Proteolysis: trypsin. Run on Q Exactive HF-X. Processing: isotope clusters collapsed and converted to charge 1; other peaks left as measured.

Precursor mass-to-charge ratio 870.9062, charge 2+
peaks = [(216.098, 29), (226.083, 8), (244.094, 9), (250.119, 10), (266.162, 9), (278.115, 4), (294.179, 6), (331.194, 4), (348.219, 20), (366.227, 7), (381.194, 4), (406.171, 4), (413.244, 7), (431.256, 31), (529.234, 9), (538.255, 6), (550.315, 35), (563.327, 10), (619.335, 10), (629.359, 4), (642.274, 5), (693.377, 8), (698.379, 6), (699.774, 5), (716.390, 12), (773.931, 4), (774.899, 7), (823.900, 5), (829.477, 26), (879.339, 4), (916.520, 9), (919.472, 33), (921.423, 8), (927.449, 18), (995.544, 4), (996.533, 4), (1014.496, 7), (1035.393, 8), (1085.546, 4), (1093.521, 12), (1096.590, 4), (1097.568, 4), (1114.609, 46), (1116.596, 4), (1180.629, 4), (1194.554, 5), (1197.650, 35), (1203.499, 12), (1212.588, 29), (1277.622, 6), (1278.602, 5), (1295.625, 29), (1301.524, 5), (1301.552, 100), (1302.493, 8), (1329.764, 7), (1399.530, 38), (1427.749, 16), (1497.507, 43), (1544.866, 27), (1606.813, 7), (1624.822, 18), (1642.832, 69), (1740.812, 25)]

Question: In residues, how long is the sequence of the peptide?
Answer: Peptide length = 15 residues.

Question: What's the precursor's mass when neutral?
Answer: 1739.798 Da; that is (m/z − 1.00728) times 2.

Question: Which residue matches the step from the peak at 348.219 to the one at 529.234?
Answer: The gap amounts to 181.015; the matching residue is threonine (T) with phosphorylation at residue mass 181.014.

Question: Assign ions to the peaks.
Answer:
m/z 366.227: y3
m/z 550.315: y5
m/z 927.449: y8
m/z 1014.496: y9
m/z 1212.588: y11
m/z 216.098: b2
m/z 348.219: b3
m/z 529.234: b4
m/z 619.335: y6-H3PO4
m/z 829.477: y8-H3PO4
m/z 1114.609: y11-H3PO4
m/z 1295.625: y12-H3PO4
m/z 1427.749: y13-H3PO4
m/z 331.194: b3-NH3
m/z 431.256: b4-H3PO4
m/z 629.359: b6-H3PO4
m/z 716.390: b7-H3PO4
m/z 1093.521: b10-H3PO4
m/z 1277.622: b12-H3PO4
m/z 1740.812: p

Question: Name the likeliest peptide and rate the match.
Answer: SQK[+4.0251]T[+79.9663]PTSPLS[+79.9663]PSSQK[+4.0251] (very high)

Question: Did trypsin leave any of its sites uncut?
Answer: Missed cleavages: none.